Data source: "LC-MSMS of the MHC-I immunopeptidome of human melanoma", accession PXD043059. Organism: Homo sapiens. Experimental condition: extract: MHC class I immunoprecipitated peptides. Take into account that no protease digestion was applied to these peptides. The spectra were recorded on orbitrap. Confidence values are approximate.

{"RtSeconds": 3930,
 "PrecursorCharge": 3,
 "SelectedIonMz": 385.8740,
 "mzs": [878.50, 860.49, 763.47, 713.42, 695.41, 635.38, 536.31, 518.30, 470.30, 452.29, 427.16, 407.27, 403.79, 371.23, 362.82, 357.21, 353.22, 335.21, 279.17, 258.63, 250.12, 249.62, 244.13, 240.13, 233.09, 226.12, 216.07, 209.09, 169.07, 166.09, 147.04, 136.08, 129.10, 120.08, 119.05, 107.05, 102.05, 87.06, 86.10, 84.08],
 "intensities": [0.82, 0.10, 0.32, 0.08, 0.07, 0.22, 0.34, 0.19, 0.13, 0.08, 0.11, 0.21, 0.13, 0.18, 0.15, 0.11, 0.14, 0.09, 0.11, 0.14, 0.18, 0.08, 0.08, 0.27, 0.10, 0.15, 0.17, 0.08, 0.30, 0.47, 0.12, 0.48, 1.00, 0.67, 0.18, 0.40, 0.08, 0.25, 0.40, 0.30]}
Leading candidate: NYDKVEKLF
Confidence in the match: very strong
Matched intensity: 61%
Protein match: Cleavage stimulation factor subunit 3 (CSTF3, Q12996)
Position in protein: 80-88
Measured neutral mass: 1154.600 Da
Residues whose order the peaks leave open: N1-Y2
Peaks accounted for:
166.09,y1
279.17,y2
407.27,y3
536.31,y4
635.38,y5
763.47,y6
878.50,y7
518.30,y4-H2O
860.49,y7-H2O
87.06,a1
250.12,a2
244.13,DK internal
353.22,EKL-H2O internal
357.21,KVE internal
371.23,EKL internal
470.30,VEKL internal
84.08,immonium K-NH3
86.10,immonium L/I
102.05,immonium E
120.08,immonium F
136.08,immonium Y